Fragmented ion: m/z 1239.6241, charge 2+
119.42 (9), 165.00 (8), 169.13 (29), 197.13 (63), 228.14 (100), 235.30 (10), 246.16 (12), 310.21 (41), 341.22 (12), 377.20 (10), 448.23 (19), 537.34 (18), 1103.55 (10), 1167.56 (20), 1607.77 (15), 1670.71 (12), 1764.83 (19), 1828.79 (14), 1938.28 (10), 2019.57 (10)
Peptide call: LNIPVISAGMDTVTESAM[Oxidation]AIAMAR
Reliability: high, 85%
Formula: C104H180N28O35S3
Monoisotopic mass: 2477.2328 Da
Share of listed intensity explained: 83%
Species: Bacillus subtilis
Observed mass: 2477.234 Da
Assigned peaks: 246.16 (y2), 377.20 (y3), 448.23 (y4), 1167.56 (y11), 1828.79 (y18), 228.14 (b2), 341.22 (b3), 537.34 (b5), 1103.55 (y11-CH4SO), 1764.83 (y18-CH4SO), 169.13 (PV-CO internal), 197.13 (PV internal), 310.21 (IPV internal)

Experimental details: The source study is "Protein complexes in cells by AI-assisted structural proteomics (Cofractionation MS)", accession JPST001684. Source species: Bacillus subtilis subsp. subtilis str. 168. Sample conditions: strain: 168. Protein digestion was performed with trypsin. The instrument used was Q Exactive.